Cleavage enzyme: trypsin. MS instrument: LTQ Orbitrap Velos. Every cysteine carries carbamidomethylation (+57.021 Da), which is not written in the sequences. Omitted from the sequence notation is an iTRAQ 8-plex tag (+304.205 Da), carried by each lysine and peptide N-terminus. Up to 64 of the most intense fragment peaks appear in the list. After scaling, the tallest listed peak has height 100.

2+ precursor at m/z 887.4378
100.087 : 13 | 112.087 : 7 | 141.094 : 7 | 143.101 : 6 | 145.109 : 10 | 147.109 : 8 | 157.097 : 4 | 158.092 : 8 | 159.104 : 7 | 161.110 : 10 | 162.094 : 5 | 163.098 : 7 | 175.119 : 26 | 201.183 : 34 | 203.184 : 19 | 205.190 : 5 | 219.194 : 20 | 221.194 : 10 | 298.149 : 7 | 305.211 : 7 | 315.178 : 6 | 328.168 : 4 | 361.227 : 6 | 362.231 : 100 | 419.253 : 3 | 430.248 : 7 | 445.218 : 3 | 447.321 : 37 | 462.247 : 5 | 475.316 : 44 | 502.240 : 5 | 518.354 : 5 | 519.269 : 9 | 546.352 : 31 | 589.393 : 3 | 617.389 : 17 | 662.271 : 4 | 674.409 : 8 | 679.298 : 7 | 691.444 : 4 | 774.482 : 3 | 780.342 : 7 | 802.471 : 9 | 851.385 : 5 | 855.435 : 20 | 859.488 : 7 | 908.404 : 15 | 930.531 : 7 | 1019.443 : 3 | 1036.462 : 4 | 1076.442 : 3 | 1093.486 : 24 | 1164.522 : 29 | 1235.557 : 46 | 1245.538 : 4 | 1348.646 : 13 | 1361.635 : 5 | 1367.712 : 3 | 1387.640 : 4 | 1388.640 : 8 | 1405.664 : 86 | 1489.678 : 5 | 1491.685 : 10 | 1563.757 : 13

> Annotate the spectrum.
y1+	175.119
b1+	362.231
b2+	475.316
b3+	546.352
b4+	617.389
b5+	674.409
b6+	802.471
b7+	859.488
b8+	930.531
y1-NH3+	158.092
y3-CH4SO+	315.178
y4-CH4SO+	462.247
y6-CH4SO+	679.298
y7-CH4SO+	780.342
y9-CH4SO+	908.404
y10-CH4SO+	1036.462
y12-CH4SO+	1164.522
y13-CH4SO+	1235.557
a2+	447.321
a3+	518.354
a4+	589.393
prec-CH4SO++	855.435
imm R-NH3	112.087
whole tag	305.211

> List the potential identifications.
1. GIAAGQGATCGFGM(+15.99)R, 0.99